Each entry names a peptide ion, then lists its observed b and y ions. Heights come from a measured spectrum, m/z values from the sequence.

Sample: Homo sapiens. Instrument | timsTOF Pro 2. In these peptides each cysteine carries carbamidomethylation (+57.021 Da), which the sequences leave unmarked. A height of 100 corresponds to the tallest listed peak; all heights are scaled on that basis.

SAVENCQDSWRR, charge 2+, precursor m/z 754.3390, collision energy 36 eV
    (258.1448 12) b3
    (501.2303 85) b5
    (517.2994 100) y3
    (604.3314 83) y4
    (661.2610 19) b6
    (904.3465 27) b8
    (1333.5590 12) b11

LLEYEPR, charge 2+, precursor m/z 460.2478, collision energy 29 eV
    (272.1717 41) y2
    (401.2143 43) y3
    (564.2776 62) y4
    (693.3203 100) y5
    (806.4043 43) y6

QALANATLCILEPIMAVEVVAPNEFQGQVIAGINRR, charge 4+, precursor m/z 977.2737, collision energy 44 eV
    (313.1870 30) b3
    (384.2242 29) b4
    (400.2485 10) y7^2
    (498.2671 54) b5
    (569.3042 40) b6
    (670.3519 11) b7
    (679.8862 58) y12^2
    (744.4075 64) y13^2
    (783.4359 29) b8
    (849.9553 100) y15^2
    (885.4739 40) y16^2
    (935.0081 47) y17^2
    (943.4666 30) b9
    (984.5423 60) y18^2
    (1049.0636 38) y19^2
    (1056.5507 13) b10
    (1098.5978 45) y20^2
    (1134.1163 37) y21^2
    (1169.6348 20) b11
    (1199.6366 67) y22^2
    (1298.6772 9) b12
    (1304.7051 10) y24^2
    (1369.2263 23) y25^2
    (1425.7683 34) y26^2
    (1698.9034 40) y15

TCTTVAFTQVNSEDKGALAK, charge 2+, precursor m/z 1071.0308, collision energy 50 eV
    (262.0856 59) b2
    (331.2340 100) y3
    (363.1333 74) b3
    (459.2926 43) y5
    (464.1810 48) b4
    (563.2494 61) b5
    (587.3875 38) y6
    (634.2865 60) b6
    (702.4145 11) y7
    (781.3549 30) b7
    (918.4891 33) y9
    (1010.4612 12) b9
    (1032.5320 24) y10
    (1109.5295 33) b10
    (1131.6005 65) y11
    (1259.6591 30) y12
    (1360.7067 12) y13
    (1439.6471 11) b13
    (1507.7751 42) y14
    (1578.8123 36) y15
    (1677.8806 31) y16

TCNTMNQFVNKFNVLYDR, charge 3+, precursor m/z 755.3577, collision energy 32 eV
    (262.0856 62) b2
    (453.2092 100) y3
    (477.1762 45) b4
    (527.7877 67) y8^2
    (566.2933 58) y4
    (584.8091 57) y9^2
    (608.2167 10) b5
    (634.3433 28) y10^2
    (665.3617 10) y5
    (707.8775 12) y11^2
    (779.4046 46) y6
    (828.9283 68) y13^2
    (850.3182 32) b7
    (894.4485 67) y14^2
    (906.4320 33) b15^2
    (926.4730 51) y7
    (944.9724 63) y15^2
    (1001.9938 66) y16^2
    (1054.5680 10) y8
    (1082.0092 12) y17^2
    (1096.4551 11) b9
    (1168.6110 22) y9
    (1338.5929 10) b11

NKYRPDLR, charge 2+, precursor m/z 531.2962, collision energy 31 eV
    (288.2030 89) y2
    (403.2299 48) y3
    (406.2085 25) b3
    (500.2827 8) y4
    (562.3096 65) b4
    (774.3893 100) b6
    (887.4734 10) b7

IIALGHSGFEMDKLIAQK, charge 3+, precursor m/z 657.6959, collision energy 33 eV
    (227.1754 51) b2
    (275.1714 21) y2
    (298.2125 91) b3
    (346.2085 76) y3
    (459.2926 75) y4
    (468.3181 25) b5
    (473.7731 63) y8^2
    (572.3766 54) y5
    (605.3770 35) b6
    (683.8554 21) y12^2
    (700.3556 68) b13^2
    (700.4716 91) y6
    (752.3848 46) y13^2
    (780.8956 22) y14^2
    (815.4985 22) y7
    (837.4376 100) y15^2
    (872.9562 10) y16^2
    (929.4982 43) y17^2
    (946.5390 22) y8
    (1025.5415 43) b10
    (1075.5817 37) y9
    (1156.5819 44) b11
    (1271.6089 11) b12
    (1279.6715 65) y11
    (1366.7035 78) y12
    (1399.7039 30) b13
    (1560.7839 27) y14

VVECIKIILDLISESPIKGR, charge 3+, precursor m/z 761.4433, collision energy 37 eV
    (285.6897 53) y5^2
    (328.1867 16) b3
    (329.2057 27) y6^2
    (360.2354 29) y3
    (393.7271 23) y7^2
    (437.2431 42) y8^2
    (488.2173 7) b4
    (493.7851 42) y9^2
    (534.8279 14) b9^2
    (550.3271 24) y10^2
    (570.3722 100) y5
    (592.3414 42) b10^2
    (601.3014 16) b5
    (607.8406 31) y11^2
    (648.8834 25) b11^2
    (657.4042 37) y6
    (729.3964 25) b6
    (777.4667 46) y14^2
    (786.4468 53) y7
    (841.5142 45) y15^2
    (842.4804 8) b7
    (856.9788 31) b15^2
    (873.4789 52) y8
    (898.0562 32) y16^2
    (955.5645 14) b8
    (978.0715 18) y17^2
    (986.5629 17) y9
    (1042.5928 82) y18^2
    (1099.6470 23) y10
    (1183.6755 23) b10
    (1214.6740 7) y11
    (1296.7595 15) b11
    (1440.8420 23) y13
    (1682.0211 6) y15

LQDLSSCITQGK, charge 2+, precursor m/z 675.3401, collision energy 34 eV
    (242.1499 19) b2
    (332.1928 20) y3
    (357.1768 94) b3
    (433.2405 80) y4
    (470.2609 36) b4
    (546.3246 50) y5
    (557.2930 11) b5
    (644.3250 9) b6
    (706.3552 48) y6
    (793.3873 72) y7
    (880.4193 76) y8
    (917.4397 21) b8
    (993.5034 36) y9
    (1018.4874 19) b9
    (1108.5303 100) y10
    (1236.5889 8) y11

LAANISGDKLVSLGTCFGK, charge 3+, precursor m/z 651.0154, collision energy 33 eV
    (351.2027 96) y3
    (370.2085 37) b4
    (483.2926 18) b5
    (511.2333 31) y4
    (605.3367 46) y11^2
    (669.3025 35) y6
    (691.3608 100) y13^2
    (734.8768 86) y14^2
    (742.3730 31) b8
    (782.3865 30) y7
    (848.4404 54) y16^2
    (869.4186 56) y8
    (870.4680 44) b9
    (919.4775 77) y18^2
    (968.4870 100) y9
    (983.5520 31) b10
    (1081.5710 39) y10
    (1169.6525 18) b12